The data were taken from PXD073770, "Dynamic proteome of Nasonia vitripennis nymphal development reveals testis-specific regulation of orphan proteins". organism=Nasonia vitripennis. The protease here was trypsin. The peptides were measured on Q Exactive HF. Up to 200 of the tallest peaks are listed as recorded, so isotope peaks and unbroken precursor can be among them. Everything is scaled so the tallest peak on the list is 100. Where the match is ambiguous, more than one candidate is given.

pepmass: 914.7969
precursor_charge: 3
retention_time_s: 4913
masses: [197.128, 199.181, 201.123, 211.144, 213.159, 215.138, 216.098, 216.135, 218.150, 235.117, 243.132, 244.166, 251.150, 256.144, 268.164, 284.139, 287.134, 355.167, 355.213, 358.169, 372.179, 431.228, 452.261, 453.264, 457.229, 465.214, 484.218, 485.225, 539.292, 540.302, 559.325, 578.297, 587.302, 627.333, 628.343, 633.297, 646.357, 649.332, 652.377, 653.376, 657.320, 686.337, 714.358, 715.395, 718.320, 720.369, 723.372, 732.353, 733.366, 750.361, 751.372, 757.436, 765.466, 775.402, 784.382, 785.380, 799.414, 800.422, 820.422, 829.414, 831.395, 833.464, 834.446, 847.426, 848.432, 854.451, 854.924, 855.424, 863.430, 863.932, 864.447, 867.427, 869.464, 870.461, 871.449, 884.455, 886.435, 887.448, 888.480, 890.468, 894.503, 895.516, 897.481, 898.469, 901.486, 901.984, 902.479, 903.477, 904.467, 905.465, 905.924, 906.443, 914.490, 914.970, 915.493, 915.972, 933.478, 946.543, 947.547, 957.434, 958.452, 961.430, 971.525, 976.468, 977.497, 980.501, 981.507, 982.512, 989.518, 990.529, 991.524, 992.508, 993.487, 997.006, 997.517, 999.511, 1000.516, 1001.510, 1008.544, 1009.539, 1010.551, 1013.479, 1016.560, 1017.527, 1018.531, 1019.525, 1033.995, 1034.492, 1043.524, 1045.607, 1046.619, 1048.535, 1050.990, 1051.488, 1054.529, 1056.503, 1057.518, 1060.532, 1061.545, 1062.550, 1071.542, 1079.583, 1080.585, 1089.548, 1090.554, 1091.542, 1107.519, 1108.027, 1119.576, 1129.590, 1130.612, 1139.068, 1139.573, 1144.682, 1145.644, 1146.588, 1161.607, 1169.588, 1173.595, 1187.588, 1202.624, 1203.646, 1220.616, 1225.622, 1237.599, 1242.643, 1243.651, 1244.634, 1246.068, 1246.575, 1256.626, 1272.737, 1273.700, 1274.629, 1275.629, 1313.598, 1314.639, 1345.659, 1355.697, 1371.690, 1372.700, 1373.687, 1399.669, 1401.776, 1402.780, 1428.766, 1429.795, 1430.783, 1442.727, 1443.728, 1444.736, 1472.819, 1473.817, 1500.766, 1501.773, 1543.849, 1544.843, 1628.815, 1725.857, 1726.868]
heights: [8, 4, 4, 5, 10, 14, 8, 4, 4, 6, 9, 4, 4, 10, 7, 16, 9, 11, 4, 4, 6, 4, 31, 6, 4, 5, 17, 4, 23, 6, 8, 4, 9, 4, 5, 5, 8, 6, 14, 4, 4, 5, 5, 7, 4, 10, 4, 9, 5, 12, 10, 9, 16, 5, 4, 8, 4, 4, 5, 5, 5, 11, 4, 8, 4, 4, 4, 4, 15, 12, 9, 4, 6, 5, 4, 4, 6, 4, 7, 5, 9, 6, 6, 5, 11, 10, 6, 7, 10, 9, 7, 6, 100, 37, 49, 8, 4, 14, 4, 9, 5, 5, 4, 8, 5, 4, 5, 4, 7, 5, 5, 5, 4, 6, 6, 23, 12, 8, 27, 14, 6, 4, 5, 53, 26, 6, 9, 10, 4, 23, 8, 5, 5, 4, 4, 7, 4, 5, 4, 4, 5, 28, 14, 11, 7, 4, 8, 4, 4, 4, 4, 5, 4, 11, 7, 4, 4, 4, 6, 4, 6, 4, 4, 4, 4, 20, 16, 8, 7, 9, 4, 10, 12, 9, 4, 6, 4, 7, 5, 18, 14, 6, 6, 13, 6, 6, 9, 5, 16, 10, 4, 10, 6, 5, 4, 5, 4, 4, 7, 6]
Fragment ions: 218.150 y2 +AK, 355.213 y3 +H, 452.261 y4 +P, 539.292 y5 +S, 652.377 y6 +L, 765.466 y7 +L, 894.503 y8 +E, 1008.544 y9 +N, 1079.583 y10 +A, 540.302 y10(2+), 1242.643 y11 +Y, 1442.727 y13 +AE, 1628.815 y14 +W, 1725.857 y15 +P, 863.430 y15(2+), 997.006 y18(2+) +PGI, 243.132 b2 +EL, 372.179 b3 +E, 587.302 b5 +SK, 750.361 b6 +Y, 847.426 b7 +P, 1017.527 b9 +GI, 1371.690 b12 +PWA, 201.123 y2-17, 1062.550 y10-17, 1225.622 y11-17, 854.924 y15-17(2+), 732.353 b6-18, 829.414 b7-18, 886.435 b8-18, 999.511 b9-18, 215.138 a2, 211.144 int(IP), 216.135 int(SK), 235.117 int(PH), 256.144 int(PW-28), 268.164 int(PGI), 284.139 int(PW), 431.228 int(YPGI), 484.218 int(PWAE), 718.320 int(PWAEYA), 453.264 y4 iso1, 485.225 int(PWAE) iso1, 653.376 y6 iso1, 848.432 b7 iso1, 855.424 y15-17(2+) iso1, 863.932 y15(2+) iso1, 1000.516 b9-18 iso1, 1009.539 y9 iso1, 1010.551 y9 iso2, 1018.531 b9 iso1, 1080.585 y10 iso1, 1243.651 y11 iso1, 1372.700 b12 iso1, 1443.728 y13 iso1, 1444.736 y13 iso2, 1726.868 y15 iso1
Candidate sequences:
  ELESKYPGIPWAEYANELLSPHAK [almost certain]
PTMs: none
Calculated mass: 2741.3701 Da
Precursor error: -0.4 ppm
Intensity explained: 38%
Cleavages seen: 19 of 23
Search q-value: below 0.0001
Protein match: Membrane metallo-endopeptidase-like 1 (A0A7M7H6E2)
Location: 311-334
Species: Nasonia vitripennis
Precursor neutral mass: 2741.369 Da
Stretches of unproven order: E1-L2, S4-K5, G8-I9, A23-K24